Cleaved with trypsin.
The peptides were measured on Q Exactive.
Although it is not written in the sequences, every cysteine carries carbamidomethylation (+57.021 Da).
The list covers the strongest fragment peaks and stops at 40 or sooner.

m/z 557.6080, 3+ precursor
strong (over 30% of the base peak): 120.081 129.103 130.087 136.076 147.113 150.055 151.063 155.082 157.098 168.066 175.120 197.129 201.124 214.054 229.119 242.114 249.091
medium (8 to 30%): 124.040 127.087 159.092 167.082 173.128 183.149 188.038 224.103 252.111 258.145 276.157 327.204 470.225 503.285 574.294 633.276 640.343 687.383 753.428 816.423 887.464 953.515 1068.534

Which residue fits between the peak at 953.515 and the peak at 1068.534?
For a gap of 115.019, the match is aspartate (D), with residue mass 115.027.

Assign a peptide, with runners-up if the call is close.
TM(+15.99)PGSLDEALHNLEK
Conf.: 99%
Lower-ranked matches: none close

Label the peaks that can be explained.
129.103 (y1-H2O+) | 130.087 (y1-NH3+) | 147.113 (y1+) | 224.103 (int. PGS-H2O) | 242.114 (int. PGS) | 249.091 (b2+) | 258.145 (y2-H2O+) | 276.157 (y2+) | 470.225 (int. PGSLD) | 503.285 (y4+) | 633.276 (b12-NH3++) | 640.343 (y5+) | 753.428 (y6+) | 953.515 (y8+) | 1068.534 (y9+)
Looks chimeric with: DLAEIVNADR (2+), giving 175.120 (y1+) | 229.119 (b2+) | 574.294 (y5+) | 687.383 (y6+) | 816.423 (y7+) | 887.464 (y8+)